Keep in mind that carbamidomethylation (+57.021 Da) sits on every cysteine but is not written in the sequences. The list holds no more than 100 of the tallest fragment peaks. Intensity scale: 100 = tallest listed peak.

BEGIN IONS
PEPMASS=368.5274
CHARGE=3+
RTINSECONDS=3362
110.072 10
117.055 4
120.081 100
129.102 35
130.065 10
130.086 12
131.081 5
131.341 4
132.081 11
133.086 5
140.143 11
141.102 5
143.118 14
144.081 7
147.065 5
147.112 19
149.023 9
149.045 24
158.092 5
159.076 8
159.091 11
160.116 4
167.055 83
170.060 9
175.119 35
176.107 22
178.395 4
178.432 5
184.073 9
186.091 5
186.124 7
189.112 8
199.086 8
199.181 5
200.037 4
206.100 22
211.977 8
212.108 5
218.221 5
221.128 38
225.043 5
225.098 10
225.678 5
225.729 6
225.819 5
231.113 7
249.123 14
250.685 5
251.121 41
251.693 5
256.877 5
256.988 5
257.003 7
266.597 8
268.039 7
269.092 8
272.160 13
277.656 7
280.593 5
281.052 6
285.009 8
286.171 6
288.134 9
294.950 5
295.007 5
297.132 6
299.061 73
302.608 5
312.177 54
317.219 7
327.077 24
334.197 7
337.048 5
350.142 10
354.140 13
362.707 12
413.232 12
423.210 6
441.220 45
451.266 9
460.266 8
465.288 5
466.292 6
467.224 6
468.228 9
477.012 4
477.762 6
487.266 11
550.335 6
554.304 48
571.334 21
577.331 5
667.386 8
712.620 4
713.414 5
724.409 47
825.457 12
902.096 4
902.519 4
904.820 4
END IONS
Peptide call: MFTGLIEHR (prob. 0.99)
Mods: none; Precursor error: +0.9 ppm; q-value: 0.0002; Organism: Phaffia rhodozyma; Precursor neutral mass: 1102.560 Da
Peak identities: 175.119 y1, 312.177 y2, 441.220 y3, 554.304 y4, 277.656 y4^2, 667.386 y5, 334.197 y5^2, 724.409 y6, 362.707 y6^2, 825.457 y7, 413.232 y7^2, 158.092 y1-17, 423.210 y3-18, 212.108 y3-18^2, 477.762 y8-18^2, 251.121 a2, 272.160 internal-TGL, 110.072 Imm-H, 120.081 Imm-F

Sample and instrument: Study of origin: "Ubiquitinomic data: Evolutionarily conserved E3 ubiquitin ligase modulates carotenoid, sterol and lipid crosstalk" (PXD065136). The sample comes from Phaffia rhodozyma. Recorded for this sample: strain: CBS 6938; material: cells; time: 12 h culture; extract: K-ε-GG ubiquitin remnant peptide enrichment. Digestion was done with trypsin. How were the spectra acquired? On Q Exactive HF-X, using HCD.